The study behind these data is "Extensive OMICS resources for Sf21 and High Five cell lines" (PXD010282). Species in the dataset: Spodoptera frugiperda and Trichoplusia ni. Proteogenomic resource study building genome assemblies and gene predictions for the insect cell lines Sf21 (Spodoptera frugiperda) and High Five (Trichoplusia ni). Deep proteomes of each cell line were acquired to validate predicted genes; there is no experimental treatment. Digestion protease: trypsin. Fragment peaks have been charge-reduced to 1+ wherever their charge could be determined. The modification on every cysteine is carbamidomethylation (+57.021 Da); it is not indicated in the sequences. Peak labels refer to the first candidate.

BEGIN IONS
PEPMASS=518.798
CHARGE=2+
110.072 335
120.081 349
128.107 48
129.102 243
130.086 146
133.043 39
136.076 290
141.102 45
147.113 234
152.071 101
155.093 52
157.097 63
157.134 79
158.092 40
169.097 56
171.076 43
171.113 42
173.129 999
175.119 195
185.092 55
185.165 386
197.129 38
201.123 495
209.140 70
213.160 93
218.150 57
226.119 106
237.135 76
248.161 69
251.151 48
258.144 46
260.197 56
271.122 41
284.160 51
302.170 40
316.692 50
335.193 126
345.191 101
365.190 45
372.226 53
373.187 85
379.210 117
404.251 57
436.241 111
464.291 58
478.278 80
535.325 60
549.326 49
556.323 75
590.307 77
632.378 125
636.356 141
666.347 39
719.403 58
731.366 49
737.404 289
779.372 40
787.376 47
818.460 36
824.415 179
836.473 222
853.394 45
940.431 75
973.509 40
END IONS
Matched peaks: 147.113: y(1) +K; 248.161: y(2) +T; 335.193: y(3) +S; 436.241: y(4) +T; 549.326: y(5) +L; 636.356: y(6) +S; 737.404: y(7) +T; 836.473: y(8) +V; 201.123: b(2) +SL; 129.102: y(1)-H2O; 130.086: y(1)-NH3; 818.460: y(8)-H2O; 173.129: a(2); 284.160: int(TSL-H2O); 302.170: int(TSL)
Candidates, best first:
1. SLVTSLTSTK: very high, 99%
Chemical formula: C44H81N11O17; Monoisotopic mass: 1035.5812 Da; Intensity explained: 42%; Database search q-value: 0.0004; Precursor neutral mass: 1035.581 Da